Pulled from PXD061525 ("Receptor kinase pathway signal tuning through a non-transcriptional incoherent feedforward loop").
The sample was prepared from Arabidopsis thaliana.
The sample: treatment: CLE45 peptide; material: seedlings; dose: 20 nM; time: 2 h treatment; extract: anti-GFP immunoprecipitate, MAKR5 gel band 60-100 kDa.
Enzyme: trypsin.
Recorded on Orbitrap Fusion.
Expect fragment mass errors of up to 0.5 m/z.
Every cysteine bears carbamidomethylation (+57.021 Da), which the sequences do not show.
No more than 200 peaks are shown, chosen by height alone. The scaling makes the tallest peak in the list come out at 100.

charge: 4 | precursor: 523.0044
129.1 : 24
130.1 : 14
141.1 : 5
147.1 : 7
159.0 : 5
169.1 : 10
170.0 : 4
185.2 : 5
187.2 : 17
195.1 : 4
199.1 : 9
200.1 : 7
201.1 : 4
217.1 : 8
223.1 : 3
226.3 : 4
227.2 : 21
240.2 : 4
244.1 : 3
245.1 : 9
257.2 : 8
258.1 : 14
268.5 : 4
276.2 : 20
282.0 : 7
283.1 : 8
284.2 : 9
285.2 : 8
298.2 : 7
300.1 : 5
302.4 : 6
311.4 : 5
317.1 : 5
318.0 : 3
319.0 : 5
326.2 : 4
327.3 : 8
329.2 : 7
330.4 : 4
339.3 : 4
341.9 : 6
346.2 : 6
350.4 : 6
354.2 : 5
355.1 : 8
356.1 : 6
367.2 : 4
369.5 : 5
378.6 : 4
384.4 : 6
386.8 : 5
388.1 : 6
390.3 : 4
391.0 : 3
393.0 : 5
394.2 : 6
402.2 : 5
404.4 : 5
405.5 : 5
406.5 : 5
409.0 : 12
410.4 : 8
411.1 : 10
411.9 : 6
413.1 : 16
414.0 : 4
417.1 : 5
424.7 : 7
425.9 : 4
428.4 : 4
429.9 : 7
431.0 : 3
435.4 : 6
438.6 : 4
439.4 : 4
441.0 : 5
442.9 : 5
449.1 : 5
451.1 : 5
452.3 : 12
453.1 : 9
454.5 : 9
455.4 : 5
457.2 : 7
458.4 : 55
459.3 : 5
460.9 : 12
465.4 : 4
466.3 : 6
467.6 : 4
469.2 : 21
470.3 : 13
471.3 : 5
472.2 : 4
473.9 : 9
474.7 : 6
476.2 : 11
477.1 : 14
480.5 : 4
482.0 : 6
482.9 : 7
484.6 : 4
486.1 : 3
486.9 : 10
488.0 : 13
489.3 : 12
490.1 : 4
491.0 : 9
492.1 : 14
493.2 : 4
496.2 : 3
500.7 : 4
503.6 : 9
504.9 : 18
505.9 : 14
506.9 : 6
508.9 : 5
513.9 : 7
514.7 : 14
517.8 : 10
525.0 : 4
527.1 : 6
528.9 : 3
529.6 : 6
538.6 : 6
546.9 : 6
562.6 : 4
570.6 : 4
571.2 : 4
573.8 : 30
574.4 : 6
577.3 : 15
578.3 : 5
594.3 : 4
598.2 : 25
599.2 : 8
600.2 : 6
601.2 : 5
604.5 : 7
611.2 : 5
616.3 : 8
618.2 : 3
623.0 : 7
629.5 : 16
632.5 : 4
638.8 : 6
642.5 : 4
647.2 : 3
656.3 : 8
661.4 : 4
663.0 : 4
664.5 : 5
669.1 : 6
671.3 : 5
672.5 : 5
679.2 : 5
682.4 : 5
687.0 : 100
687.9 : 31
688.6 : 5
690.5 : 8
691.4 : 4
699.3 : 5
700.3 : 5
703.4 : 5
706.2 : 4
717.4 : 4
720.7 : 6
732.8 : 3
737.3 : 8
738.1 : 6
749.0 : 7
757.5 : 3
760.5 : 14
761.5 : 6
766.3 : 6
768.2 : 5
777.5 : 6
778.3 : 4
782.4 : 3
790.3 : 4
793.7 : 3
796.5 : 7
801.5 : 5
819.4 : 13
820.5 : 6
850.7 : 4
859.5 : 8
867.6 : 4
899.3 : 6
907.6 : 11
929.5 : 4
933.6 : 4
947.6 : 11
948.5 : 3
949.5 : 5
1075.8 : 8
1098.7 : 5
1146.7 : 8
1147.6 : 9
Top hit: QGGEDETPEAKKELTAEEK
Confidence in the match: 99%
Could also be: none in contention
PTMs: none | Elemental formula: C86H141N23O37 | Calculated monoisotopic mass: 2087.9859 Da | Error: +1.3 ppm | Share of listed intensity explained: 26% | Bond coverage: 10 of 18 | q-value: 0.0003 | Measured neutral mass: 2087.988 Da
Ion assignments: 687.0 is y12(2+), 458.4 is y12(3+), 598.2 is b6-H2O, 129.1 is y1-H2O, 469.2 is b5-H2O, 276.2 is y2, 577.3 is y5, 258.1 is y2-H2O, 492.1 is y13(3+), 819.4 is y7, 907.6 is b17(2+), 476.2 is y4, 947.6 is y8, 169.1 is b2-NH3, 1075.8 is y9, 616.3 is b6, 1146.7 is y10, 690.5 is y6, 820.5 is y7 13C, 578.3 is y5 13C, 717.4 is b7, 691.4 is y6 13C, 948.5 is y8 13C